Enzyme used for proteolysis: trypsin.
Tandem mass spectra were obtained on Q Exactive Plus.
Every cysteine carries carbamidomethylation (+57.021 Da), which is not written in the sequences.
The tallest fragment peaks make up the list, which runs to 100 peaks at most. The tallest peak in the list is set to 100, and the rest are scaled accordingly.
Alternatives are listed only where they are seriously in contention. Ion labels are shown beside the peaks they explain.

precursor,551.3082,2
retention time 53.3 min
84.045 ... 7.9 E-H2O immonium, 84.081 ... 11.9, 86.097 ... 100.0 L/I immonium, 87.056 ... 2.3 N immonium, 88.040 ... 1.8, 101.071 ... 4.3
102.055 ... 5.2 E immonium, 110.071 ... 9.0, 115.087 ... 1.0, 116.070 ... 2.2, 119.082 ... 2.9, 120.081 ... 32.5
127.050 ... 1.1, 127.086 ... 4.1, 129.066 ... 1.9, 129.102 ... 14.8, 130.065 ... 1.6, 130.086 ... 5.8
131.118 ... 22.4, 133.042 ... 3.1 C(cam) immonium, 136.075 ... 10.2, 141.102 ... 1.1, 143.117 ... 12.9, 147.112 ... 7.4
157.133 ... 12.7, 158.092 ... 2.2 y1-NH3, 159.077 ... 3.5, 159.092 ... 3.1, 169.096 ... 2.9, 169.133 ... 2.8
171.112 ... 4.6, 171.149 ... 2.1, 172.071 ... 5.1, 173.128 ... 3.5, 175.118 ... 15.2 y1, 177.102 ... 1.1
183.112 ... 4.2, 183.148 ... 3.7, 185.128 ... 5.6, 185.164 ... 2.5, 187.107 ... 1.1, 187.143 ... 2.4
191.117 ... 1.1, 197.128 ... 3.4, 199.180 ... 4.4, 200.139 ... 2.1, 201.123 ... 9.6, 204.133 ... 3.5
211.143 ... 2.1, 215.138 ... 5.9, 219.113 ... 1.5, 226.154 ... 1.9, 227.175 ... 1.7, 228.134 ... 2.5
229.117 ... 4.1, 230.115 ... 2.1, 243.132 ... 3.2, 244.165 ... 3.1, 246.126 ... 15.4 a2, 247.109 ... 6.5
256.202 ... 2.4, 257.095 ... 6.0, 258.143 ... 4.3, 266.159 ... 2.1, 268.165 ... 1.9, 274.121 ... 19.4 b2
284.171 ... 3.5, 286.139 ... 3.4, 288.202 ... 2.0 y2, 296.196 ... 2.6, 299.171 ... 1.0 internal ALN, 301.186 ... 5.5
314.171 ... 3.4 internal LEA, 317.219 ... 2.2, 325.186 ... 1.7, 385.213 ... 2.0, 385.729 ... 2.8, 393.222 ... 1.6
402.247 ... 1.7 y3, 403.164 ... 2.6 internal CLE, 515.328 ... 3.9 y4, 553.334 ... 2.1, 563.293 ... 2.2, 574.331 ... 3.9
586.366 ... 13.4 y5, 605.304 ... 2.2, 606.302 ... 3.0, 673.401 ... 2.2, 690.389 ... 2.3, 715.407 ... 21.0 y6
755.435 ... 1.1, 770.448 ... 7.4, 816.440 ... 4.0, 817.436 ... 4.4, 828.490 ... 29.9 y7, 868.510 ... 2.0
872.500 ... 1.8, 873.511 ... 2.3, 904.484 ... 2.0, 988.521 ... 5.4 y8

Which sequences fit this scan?
LCLEALNLR
Est. probability: 0.99

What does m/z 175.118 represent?
The ion y1 gives the peak at m/z 175.118; it corresponds to the last residue (R), charge 1+.

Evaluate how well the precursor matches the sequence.
From the calculated m/z, 551.3079, an error of +0.6 ppm follows.

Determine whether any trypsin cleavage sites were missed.
Missed sites: 0.

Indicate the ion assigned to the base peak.
m/z 86.097 corresponds to L/I immonium, i.e. the immonium ion of leucine or isoleucine.